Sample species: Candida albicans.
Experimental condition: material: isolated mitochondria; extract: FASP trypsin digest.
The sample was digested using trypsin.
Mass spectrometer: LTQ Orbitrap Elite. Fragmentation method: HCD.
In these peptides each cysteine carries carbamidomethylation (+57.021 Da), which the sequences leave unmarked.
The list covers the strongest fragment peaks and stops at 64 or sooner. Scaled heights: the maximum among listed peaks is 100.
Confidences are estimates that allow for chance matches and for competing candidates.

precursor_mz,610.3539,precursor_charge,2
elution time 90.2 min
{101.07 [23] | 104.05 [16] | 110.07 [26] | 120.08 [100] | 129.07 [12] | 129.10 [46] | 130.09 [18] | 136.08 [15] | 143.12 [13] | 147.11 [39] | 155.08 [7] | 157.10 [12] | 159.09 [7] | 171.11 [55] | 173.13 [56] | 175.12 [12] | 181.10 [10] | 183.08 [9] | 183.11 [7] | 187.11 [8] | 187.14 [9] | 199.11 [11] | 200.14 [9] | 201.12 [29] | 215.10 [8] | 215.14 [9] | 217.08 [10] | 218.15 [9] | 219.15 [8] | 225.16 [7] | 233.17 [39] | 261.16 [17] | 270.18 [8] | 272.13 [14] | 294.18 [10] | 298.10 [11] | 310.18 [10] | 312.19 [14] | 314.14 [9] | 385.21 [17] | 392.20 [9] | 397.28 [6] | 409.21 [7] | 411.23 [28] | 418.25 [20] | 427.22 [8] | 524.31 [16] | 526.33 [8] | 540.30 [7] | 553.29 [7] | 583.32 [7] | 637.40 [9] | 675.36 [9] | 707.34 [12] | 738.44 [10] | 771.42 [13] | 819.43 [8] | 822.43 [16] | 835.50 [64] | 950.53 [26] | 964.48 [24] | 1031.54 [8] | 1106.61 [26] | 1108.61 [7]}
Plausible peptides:
1) IGVDPTLITYK: 99%
PTMs: none | Share of listed intensity explained: 44% | Bond coverage: 10 of 10 | Protein: Xaa-Pro aminopeptidase (CAALFM_C200360CA, A0A1D8PG26) | Position in protein: 194-204
Peak labels:
y1-H2O	129.10
y1-NH3	130.09
immonium Y	136.08
a2	143.12
y1	147.11
b2	171.11
b3	270.18
int GVD	272.13
int PTL-H2O	294.18
y2	310.18
int PTL	312.19
int DPT	314.14
b4	385.21
y3	411.23
y7 2+	418.25
int DPTL	427.22
y4	524.31
int PTLIT	526.33
b6	583.32
y5	637.40
y6	738.44
y7	835.50
y8	950.53
y10	1106.61